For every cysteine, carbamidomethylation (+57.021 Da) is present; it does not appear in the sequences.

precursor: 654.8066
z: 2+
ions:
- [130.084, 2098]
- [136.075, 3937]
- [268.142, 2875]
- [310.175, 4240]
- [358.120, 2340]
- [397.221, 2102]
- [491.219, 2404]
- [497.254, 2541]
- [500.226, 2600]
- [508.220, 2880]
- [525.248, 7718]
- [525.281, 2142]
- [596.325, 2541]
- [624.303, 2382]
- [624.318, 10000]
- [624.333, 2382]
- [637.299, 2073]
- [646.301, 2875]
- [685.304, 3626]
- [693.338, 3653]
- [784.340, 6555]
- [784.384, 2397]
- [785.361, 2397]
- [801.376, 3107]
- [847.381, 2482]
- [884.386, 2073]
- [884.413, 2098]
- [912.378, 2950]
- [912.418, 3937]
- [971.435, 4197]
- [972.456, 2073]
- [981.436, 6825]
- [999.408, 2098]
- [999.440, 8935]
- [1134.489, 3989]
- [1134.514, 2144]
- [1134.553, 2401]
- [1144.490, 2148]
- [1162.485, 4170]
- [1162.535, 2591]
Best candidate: (-17.03)-QRQEVCQSYK
Estimated confidence: very strong
Mods: cyclisation to pyroglutamate on the N-terminus
Theoretical neutral mass: 1307.5928 Da
Share of listed intensity explained: 58%
Cleavages seen: 7 of 9
Source protein: Annexin A6 (ANXA6, P08133)
Location: 54-63
Species: Homo sapiens
Observed mass: 1307.599 Da
Order taken from the database: Q1-R2, Q3-E4
Fragment matches:
310.18 y2
685.30 y5
784.38 y6
268.14 b2
525.25 b4
624.30 b5
784.34 b6
912.42 b7
999.44 b8
500.23 b8++
1162.49 b9
130.08 y1-NH3
508.22 b4-NH3
981.44 b8-H2O
491.22 b8-H2O++
1144.49 b9-H2O
884.41 a7
971.44 a8
646.30 precursor-NH3++
136.08 imm(Y)

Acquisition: Sample organism: Homo sapiens. Enzyme used for proteolysis: trypsin. These spectra were measured on TripleTOF 5600.